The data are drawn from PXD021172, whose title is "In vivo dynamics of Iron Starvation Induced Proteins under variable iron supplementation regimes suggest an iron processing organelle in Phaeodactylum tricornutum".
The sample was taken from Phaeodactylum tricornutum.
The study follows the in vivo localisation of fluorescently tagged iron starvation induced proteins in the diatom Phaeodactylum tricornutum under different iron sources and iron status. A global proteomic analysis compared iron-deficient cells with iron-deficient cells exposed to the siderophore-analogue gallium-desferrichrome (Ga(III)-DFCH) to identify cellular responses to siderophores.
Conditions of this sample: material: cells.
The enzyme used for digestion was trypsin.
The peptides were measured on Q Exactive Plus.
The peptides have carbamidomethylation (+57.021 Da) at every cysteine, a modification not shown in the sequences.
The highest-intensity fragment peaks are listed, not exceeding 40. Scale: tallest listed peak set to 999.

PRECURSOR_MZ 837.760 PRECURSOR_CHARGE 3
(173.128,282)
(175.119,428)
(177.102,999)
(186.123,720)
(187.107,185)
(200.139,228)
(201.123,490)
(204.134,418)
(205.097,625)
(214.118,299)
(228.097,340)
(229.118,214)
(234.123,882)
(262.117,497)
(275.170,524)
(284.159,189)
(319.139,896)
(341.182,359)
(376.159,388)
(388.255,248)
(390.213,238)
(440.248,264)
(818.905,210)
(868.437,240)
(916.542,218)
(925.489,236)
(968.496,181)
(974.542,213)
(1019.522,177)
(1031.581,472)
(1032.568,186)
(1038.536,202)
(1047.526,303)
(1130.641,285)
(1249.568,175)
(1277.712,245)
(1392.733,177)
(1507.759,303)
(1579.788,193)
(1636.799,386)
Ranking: unidentified